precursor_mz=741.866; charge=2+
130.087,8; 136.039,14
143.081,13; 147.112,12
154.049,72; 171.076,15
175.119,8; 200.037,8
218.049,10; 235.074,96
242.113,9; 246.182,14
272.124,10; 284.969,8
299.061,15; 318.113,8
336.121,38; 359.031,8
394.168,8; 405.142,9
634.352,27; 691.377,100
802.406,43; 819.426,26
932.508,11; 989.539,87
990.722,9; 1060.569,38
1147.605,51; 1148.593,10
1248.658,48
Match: SM[Oxidation]TSAGLQGPQYVK
ID confidence: firm, 99%
Not ruled out: none
Modified residues: oxidation on M2 | Bond coverage: 10 of 13 | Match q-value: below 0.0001 | Measured neutral mass: 1481.717 Da | Stretches of unproven order: S1-M2, P10-Y12
Fragment matches: y1-NH3 130.087, y1 147.112, b2-CH4SO 171.076, b2 235.074, y2 246.182, b3-CH4SO 272.124, b3-H2O 318.113, b3 336.121, b4-H2O 405.142, y5 634.352, y6 691.377, y7-NH3 802.406, y7 819.426, y8 932.508, y9 989.539, y10 1060.569, y11 1147.605, y12 1248.658

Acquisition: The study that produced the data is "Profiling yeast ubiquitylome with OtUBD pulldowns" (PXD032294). Sample origin: Saccharomyces cerevisiae. Sample details: material: whole cell lysate, affinity pulldown eluate; medium: YPD; time: mid-exponential phase. Cleaved with trypsin. Source instrument: Q Exactive.